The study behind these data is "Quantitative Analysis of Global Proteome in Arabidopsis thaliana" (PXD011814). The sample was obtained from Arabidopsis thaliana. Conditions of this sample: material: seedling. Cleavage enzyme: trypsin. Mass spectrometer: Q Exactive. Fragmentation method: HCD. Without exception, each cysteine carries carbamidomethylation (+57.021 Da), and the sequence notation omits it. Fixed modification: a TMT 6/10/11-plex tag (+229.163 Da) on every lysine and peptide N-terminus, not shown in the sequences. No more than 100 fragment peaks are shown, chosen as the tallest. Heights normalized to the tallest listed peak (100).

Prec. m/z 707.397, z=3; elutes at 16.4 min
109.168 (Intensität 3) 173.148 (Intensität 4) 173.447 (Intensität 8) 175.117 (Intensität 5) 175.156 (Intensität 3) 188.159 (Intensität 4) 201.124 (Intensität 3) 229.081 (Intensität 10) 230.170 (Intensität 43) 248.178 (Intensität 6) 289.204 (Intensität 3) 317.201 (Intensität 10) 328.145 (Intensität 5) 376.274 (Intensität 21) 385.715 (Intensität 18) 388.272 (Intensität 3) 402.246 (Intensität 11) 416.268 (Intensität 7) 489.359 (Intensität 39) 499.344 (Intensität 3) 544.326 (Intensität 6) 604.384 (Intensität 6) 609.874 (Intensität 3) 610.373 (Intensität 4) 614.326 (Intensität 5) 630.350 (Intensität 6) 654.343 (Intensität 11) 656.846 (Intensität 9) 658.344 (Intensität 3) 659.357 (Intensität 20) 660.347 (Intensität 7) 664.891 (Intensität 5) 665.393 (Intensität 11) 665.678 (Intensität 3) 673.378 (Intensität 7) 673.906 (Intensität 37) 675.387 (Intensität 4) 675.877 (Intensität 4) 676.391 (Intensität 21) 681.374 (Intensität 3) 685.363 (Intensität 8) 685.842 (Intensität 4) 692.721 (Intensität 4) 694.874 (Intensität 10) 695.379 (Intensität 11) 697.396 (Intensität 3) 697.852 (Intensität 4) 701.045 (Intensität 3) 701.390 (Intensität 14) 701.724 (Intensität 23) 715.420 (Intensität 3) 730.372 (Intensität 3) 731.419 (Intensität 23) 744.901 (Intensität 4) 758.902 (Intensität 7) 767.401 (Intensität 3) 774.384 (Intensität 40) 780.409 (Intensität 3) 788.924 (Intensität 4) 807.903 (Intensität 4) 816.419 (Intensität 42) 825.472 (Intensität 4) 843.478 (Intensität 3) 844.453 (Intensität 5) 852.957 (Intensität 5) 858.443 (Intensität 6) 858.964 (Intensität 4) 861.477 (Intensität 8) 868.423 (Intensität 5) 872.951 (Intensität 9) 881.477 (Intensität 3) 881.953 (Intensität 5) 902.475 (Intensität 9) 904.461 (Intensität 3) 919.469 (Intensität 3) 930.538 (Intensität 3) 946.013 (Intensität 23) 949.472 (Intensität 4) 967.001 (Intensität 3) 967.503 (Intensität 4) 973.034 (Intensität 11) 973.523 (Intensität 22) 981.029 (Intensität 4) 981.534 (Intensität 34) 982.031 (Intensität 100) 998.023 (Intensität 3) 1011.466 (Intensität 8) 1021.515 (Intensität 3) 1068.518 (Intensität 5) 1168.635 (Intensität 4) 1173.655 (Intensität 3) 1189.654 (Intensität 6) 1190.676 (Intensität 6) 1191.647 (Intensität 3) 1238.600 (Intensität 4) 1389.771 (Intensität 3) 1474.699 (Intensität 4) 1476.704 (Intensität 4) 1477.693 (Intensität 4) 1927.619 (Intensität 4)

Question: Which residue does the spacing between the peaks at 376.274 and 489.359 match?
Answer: The residue mass of leucine or isoleucine (L/I) is 113.084, which matches the gap of 113.085.

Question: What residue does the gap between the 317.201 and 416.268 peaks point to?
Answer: Here the gap is 99.067, a match for valine (V) with its residue mass of 99.068.

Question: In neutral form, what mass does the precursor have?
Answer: That works out to 2119.169 Da: (m/z − 1.00728) × 3.

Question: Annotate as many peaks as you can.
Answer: {"376.274": "y1", "489.359": "y2", "604.384": "y3", "861.477": "y5", "609.874": "y6 2+", "673.906": "y7 2+", "731.419": "y8 2+", "788.924": "y9 2+", "852.957": "y10 2+", "317.201": "b1", "416.268": "b2", "544.326": "b3", "659.357": "b4", "774.384": "b5", "630.350": "b7 2+", "694.874": "b8 2+", "758.902": "b9 2+", "816.419": "b10 2+", "872.951": "b11 2+", "715.420": "y4-NH3", "843.478": "y5-H2O", "844.453": "y5-NH3", "664.891": "y7-H2O 2+", "665.393": "y7-NH3 2+", "780.409": "y9-NH3 2+", "807.903": "b10-NH3 2+", "289.204": "a1", "388.272": "a2", "701.390": "parent-H2O 3+", "701.724": "parent-NH3 3+", "230.170": "intact tag", "610.373": "y6 2+ isotope", "695.379": "b8 2+ isotope"}

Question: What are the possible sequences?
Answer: SVQDDQKEQDIK
P(correct): 99%

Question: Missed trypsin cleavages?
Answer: 1 missed: after K7.

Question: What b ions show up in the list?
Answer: b1, b2, b3, b4, b5, b7, b8, b9, b10 and b11.

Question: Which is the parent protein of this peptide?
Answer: GPCR-type G protein 1 (GTG1, Q9XIP7), residues 243 to 254; the same sequence is also encoded elsewhere (other genes: 6).